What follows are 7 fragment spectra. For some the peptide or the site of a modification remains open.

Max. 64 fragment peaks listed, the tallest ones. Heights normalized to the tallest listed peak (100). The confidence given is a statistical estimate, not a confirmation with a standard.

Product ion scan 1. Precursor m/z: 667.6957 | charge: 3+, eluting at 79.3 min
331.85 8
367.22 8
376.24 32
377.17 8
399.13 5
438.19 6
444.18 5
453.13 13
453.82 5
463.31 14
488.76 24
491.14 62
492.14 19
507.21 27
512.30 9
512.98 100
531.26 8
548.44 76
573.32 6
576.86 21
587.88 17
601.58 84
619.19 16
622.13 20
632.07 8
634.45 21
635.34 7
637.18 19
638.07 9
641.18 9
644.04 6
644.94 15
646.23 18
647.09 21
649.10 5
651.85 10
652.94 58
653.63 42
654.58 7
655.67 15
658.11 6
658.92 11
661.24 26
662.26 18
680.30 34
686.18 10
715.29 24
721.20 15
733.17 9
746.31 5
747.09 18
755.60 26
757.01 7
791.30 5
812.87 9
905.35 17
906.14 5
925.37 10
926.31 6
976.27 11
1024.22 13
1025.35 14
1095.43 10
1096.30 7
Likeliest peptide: (+229.16)-FERSVGAEPLLPWN(+0.98)R
Match confidence: likely
Neutral mass: 2000.065 Da
Explained peaks:
331.85 8 b(3)++
367.22 8 none
376.24 32 none
377.17 8 none
399.13 5 none
438.19 6 none
444.18 5 none
453.13 13 none
453.82 5 none
463.31 14 none
488.76 24 b(7)++
491.14 62 none
492.14 19 none
507.21 27 none
512.30 9 none
512.98 100 y(8)++
531.26 8 none
548.44 76 none
573.32 6 y(4)+
576.86 21 none
587.88 17 none
601.58 84 b(9)++
619.19 16 none
622.13 20 none
632.07 8 none
634.45 21 a(3)+
635.34 7 none
637.18 19 none
638.07 9 none
641.18 9 none
644.04 6 none
644.94 15 none
646.23 18 none
647.09 21 none
649.10 5 none
651.85 10 none
652.94 58 none
653.63 42 none
654.58 7 none
655.67 15 none
658.11 6 none
658.92 11 none
661.24 26 none
662.26 18 none
680.30 34 none
686.18 10 y(5)+
715.29 24 b(11)++
721.20 15 none
733.17 9 none
746.31 5 none
747.09 18 none
755.60 26 none
757.01 7 none
791.30 5 none
812.87 9 y(14)++
905.35 17 none
906.14 5 none
925.37 10 none
926.31 6 none
976.27 11 none
1024.22 13 none
1025.35 14 y(8)+
1095.43 10 none
1096.30 7 none

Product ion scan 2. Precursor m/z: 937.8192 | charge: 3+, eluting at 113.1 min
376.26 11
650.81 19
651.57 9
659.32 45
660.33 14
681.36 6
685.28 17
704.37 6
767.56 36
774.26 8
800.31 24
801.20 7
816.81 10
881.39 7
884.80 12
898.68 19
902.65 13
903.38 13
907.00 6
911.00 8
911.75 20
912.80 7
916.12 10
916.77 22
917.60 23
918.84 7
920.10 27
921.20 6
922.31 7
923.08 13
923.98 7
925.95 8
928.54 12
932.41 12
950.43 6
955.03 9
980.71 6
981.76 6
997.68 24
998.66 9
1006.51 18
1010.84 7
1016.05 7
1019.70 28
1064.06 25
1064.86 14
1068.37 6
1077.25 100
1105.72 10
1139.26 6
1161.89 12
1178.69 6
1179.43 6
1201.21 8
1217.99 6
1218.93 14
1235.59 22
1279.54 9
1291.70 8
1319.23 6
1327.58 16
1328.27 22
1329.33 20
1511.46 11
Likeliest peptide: not identified
Neutral mass: 2810.436 Da

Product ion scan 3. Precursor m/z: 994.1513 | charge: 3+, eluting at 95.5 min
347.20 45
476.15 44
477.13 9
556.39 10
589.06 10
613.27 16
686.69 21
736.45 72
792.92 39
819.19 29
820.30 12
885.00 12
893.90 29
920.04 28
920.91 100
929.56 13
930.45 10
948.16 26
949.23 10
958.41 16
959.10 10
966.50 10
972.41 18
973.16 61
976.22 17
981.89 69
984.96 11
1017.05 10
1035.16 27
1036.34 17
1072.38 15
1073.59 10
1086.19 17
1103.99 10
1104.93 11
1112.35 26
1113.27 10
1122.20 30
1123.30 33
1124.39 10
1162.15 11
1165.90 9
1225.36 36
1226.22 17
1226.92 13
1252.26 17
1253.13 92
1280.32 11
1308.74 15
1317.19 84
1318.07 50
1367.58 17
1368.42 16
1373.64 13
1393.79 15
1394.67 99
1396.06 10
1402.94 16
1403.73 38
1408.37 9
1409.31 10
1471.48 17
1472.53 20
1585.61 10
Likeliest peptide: (+229.16)-YYQGSQGVIFVLDSASSEDDLETAR isolated at M+1
Match confidence: confident
Mods: a TMT 6/10/11-plex tag on the N-terminus | Elemental formula: C127[13C]4H200N31[15N]O47 | Explained intensity: 47% | Protein match: ADP-ribosylation factor-like protein 15 (Arl15, Q8BGR6) | Position in protein: 96-120 | Neutral mass: 2979.432 Da (M+1 peak)
Explained peaks:
347.20 45 y(3)+
476.15 44 y(4)+
477.13 9 y(4)+ M+1
556.39 10 none
589.06 10 y(5)+
613.27 16 none
686.69 21 none
736.45 72 b(11)++
792.92 39 b(12)++
819.19 29 y(7)+
820.30 12 y(7)+ M+1
885.00 12 b(14)-H2O++
893.90 29 b(14)++
920.04 28 none
920.91 100 none
929.56 13 b(15)++
930.45 10 none
948.16 26 y(8)+
949.23 10 y(8)+ M+1
958.41 16 none
959.10 10 none
966.50 10 none
972.41 18 none
973.16 61 b(16)++
976.22 17 none
981.89 69 none
984.96 11 none
1017.05 10 none
1035.16 27 y(9)+
1036.34 17 y(9)+ M+1
1072.38 15 none
1073.59 10 none
1086.19 17 none
1103.99 10 none
1104.93 11 none
1112.35 26 b(8)+
1113.27 10 b(8)+ M+1
1122.20 30 y(10)+
1123.30 33 none
1124.39 10 none
1162.15 11 none
1165.90 9 none
1225.36 36 b(9)+
1226.22 17 b(9)+ M+1
1226.92 13 none
1252.26 17 b(21)++
1253.13 92 none
1280.32 11 y(12)+
1308.74 15 none
1317.19 84 b(22)++
1318.07 50 none
1367.58 17 b(23)++
1368.42 16 none
1373.64 13 none
1393.79 15 none
1394.67 99 none
1396.06 10 none
1402.94 16 b(24)++
1403.73 38 none
1408.37 9 none
1409.31 10 none
1471.48 17 b(11)+
1472.53 20 b(11)+ M+1
1585.61 10 none

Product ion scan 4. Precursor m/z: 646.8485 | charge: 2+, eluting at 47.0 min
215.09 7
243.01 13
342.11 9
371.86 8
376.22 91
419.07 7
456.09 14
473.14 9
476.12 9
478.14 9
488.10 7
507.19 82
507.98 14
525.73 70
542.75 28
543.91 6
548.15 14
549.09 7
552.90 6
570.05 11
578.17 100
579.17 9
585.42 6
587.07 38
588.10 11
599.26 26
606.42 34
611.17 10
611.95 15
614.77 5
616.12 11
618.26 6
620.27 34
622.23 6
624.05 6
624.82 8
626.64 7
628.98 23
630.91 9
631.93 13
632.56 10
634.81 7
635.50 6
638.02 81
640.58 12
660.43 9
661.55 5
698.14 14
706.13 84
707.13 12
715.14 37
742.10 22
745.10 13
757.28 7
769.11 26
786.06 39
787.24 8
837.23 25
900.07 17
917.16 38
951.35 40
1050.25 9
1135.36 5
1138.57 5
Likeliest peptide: LEVNMQAMK(+229.16)
Match confidence: confident
Mods: a TMT 6/10/11-plex tag on K9 | Elemental formula: C52[13C]4H98N13[15N]O16S2 | Explained intensity: 67% | Protein match: Myosin-10 (Myh10, Q61879) | Position in protein: 1565-1573 | Neutral mass: 1291.682 Da
Explained peaks:
215.09 7 a(2)+
243.01 13 b(2)+
342.11 9 b(3)+
371.86 8 none
376.22 91 y(1)+
419.07 7 y(5)++
456.09 14 b(4)+
473.14 9 none
476.12 9 y(6)++
478.14 9 none
488.10 7 none
507.19 82 y(2)+
507.98 14 none
525.73 70 y(7)++
542.75 28 none
543.91 6 none
548.15 14 none
549.09 7 none
552.90 6 none
570.05 11 b(5)-NH3+
578.17 100 y(3)+
579.17 9 y(3)+ M+1
585.42 6 none
587.07 38 b(5)+
588.10 11 b(5)+ M+1
599.26 26 none
606.42 34 none
611.17 10 none
611.95 15 none
614.77 5 none
616.12 11 none
618.26 6 none
620.27 34 none
622.23 6 none
624.05 6 none
624.82 8 none
626.64 7 none
628.98 23 none
630.91 9 none
631.93 13 none
632.56 10 none
634.81 7 none
635.50 6 none
638.02 81 prec-H2O++
640.58 12 none
660.43 9 none
661.55 5 none
698.14 14 b(6)-NH3+
706.13 84 y(4)+
707.13 12 y(4)+ M+1
715.14 37 b(6)+
742.10 22 none
745.10 13 none
757.28 7 none
769.11 26 b(7)-NH3+
786.06 39 b(7)+
787.24 8 b(7)+ M+1
837.23 25 y(5)+
900.07 17 none
917.16 38 b(8)+
951.35 40 y(6)+
1050.25 9 y(7)+
1135.36 5 none
1138.57 5 none

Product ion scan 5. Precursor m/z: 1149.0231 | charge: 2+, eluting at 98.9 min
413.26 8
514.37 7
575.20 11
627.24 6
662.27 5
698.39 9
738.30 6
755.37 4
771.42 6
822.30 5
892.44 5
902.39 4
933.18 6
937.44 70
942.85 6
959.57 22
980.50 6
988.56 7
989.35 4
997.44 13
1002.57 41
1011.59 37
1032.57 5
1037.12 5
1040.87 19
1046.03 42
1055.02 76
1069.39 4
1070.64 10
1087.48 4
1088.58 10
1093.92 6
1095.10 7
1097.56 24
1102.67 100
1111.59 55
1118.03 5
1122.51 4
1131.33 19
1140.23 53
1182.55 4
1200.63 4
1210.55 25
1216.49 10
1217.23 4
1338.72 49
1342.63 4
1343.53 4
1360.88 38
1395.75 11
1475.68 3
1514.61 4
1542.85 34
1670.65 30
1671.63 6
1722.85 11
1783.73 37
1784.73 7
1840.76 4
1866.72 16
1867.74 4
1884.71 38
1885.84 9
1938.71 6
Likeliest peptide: (+229.16)-ESESC(+57.02)DC(+57.02)LQGFQLTHSLG
Match confidence: confident
Mods: a TMT 6/10/11-plex tag on the N-terminus, carbamidomethylation on C5 and carbamidomethylation on C7 | Elemental formula: C92[13C]4H150N25[15N]O35S2 | Explained intensity: 67% | Neutral mass: 2296.032 Da
Explained peaks:
413.26 8 y(4)+
514.37 7 y(5)+
575.20 11 b(3)+
627.24 6 y(6)+
662.27 5 b(4)+
698.39 9 none
738.30 6 none
755.37 4 y(7)+
771.42 6 none
822.30 5 b(5)+
892.44 5 none
902.39 4 y(8)+
933.18 6 none
937.44 70 b(6)+
942.85 6 none
959.57 22 y(9)+
980.50 6 none
988.56 7 none
989.35 4 none
997.44 13 none
1002.57 41 none
1011.59 37 b(15)++
1032.57 5 none
1037.12 5 none
1040.87 19 none
1046.03 42 none
1055.02 76 b(16)++
1069.39 4 a(7)+
1070.64 10 y(10)-NH3+
1087.48 4 y(10)+
1088.58 10 none
1093.92 6 none
1095.10 7 none
1097.56 24 b(7)+
1102.67 100 none
1111.59 55 b(17)++
1118.03 5 none
1122.51 4 none
1131.33 19 none
1140.23 53 prec-H2O++
1182.55 4 none
1200.63 4 y(11)+
1210.55 25 b(8)+
1216.49 10 none
1217.23 4 none
1338.72 49 b(9)+
1342.63 4 y(12)-H2O+
1343.53 4 none
1360.88 38 y(12)+
1395.75 11 b(10)+
1475.68 3 y(13)+
1514.61 4 none
1542.85 34 b(11)+
1670.65 30 b(12)+
1671.63 6 b(12)+ M+1
1722.85 11 y(15)+
1783.73 37 b(13)+
1784.73 7 b(13)+ M+1
1840.76 4 none
1866.72 16 b(14)-H2O+
1867.74 4 none
1884.71 38 b(14)+
1885.84 9 b(14)+ M+1
1938.71 6 y(17)+

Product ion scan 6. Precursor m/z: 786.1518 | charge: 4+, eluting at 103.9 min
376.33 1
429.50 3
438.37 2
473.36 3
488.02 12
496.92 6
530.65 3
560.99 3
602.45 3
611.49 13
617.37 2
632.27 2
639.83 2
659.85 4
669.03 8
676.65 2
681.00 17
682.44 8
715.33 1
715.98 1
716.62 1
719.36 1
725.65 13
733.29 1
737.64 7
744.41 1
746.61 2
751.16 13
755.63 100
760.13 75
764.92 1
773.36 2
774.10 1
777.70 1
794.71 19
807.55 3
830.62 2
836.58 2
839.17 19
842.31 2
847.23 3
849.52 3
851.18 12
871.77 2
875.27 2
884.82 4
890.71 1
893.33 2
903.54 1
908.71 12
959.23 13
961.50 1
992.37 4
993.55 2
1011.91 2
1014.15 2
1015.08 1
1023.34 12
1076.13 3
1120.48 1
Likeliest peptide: (+229.16)-C(+57.02)ELSSSVQTDINLPYLTM(+57.02)DASGPK(+229.16)
Match confidence: unlikely
Other contenders: (+229.16)-C(+57.02)ELSSSVQTDINLPYLTMD(+57.02)ASGPK(+229.16) (unlikely)
Neutral mass: 3140.578 Da
Explained peaks for the first candidate:
376.33 1 none
429.50 3 none
438.37 2 none
473.36 3 y(2)+
488.02 12 none
496.92 6 none
530.65 3 none
560.99 3 none
602.45 3 none
611.49 13 b(9)++
617.37 2 y(4)+
632.27 2 none
639.83 2 none
659.85 4 none
669.03 8 none
676.65 2 none
681.00 17 none
682.44 8 none
715.33 1 none
715.98 1 none
716.62 1 none
719.36 1 none
725.65 13 b(11)++
733.29 1 none
737.64 7 none
744.41 1 none
746.61 2 none
751.16 13 none
755.63 100 none
760.13 75 none
764.92 1 none
773.36 2 none
774.10 1 none
777.70 1 none
794.71 19 none
807.55 3 none
830.62 2 none
836.58 2 none
839.17 19 b(13)++
842.31 2 none
847.23 3 y(13)++
849.52 3 none
851.18 12 none
871.77 2 none
875.27 2 none
884.82 4 none
890.71 1 none
893.33 2 b(6)+
903.54 1 none
908.71 12 none
959.23 13 none
961.50 1 none
992.37 4 b(7)+
993.55 2 b(7)+ M+1
1011.91 2 none
1014.15 2 none
1015.08 1 none
1023.34 12 none
1076.13 3 none
1120.48 1 none

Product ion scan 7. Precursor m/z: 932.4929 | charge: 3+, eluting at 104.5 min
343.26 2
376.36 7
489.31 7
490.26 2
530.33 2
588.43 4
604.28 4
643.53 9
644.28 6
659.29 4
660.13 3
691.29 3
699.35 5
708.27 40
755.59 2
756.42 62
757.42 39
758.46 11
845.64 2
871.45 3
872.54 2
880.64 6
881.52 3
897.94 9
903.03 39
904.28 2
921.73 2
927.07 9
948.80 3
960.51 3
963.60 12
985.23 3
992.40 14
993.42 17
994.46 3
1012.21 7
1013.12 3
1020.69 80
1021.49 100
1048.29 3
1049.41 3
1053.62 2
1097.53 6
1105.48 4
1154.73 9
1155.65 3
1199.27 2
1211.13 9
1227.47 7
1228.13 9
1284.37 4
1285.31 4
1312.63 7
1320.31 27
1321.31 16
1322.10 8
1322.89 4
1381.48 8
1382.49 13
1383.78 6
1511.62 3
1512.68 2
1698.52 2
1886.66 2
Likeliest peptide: (+229.16)-LGGFSWDNC(+57.02)DEGK(+229.16)DPAVIK(+229.16)
Match confidence: confident
Mods: a TMT 6/10/11-plex tag on the N-terminus, carbamidomethylation on C9, a TMT 6/10/11-plex tag on K13 and a TMT 6/10/11-plex tag on K19 | Elemental formula: C116[13C]12H198N27[15N]3O37S | Explained intensity: 41% | Protein match: Ganglioside GM2 activator (Gm2a, Q60648) | Position in protein: 31-49 | Neutral mass: 2794.457 Da
Explained peaks:
343.26 2 b(1)+
376.36 7 none
489.31 7 y(2)+
490.26 2 y(2)+ M+1
530.33 2 none
588.43 4 y(3)+
604.28 4 b(4)+
643.53 9 y(8)++
644.28 6 none
659.29 4 y(4)+
660.13 3 none
691.29 3 b(5)+
699.35 5 none
708.27 40 y(9)++
755.59 2 none
756.42 62 y(5)+
757.42 39 y(5)+ M+1
758.46 11 none
845.64 2 none
871.45 3 y(6)+
872.54 2 y(6)+ M+1
880.64 6 none
881.52 3 none
897.94 9 none
903.03 39 none
904.28 2 none
921.73 2 none
927.07 9 none
948.80 3 none
960.51 3 none
963.60 12 none
985.23 3 none
992.40 14 b(7)+
993.42 17 none
994.46 3 none
1012.21 7 none
1013.12 3 none
1020.69 80 b(14)++
1021.49 100 none
1048.29 3 none
1049.41 3 none
1053.62 2 none
1097.53 6 none
1105.48 4 none
1154.73 9 none
1155.65 3 none
1199.27 2 none
1211.13 9 none
1227.47 7 none
1228.13 9 none
1284.37 4 none
1285.31 4 none
1312.63 7 none
1320.31 27 none
1321.31 16 none
1322.10 8 none
1322.89 4 none
1381.48 8 b(10)+
1382.49 13 none
1383.78 6 none
1511.62 3 none
1512.68 2 none
1698.52 2 none
1886.66 2 none

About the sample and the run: Sample source (organism): Mus musculus. Proteolysis: trypsin. How were the ions fragmented? By CID. Expect fragment mass errors of up to 0.5 m/z.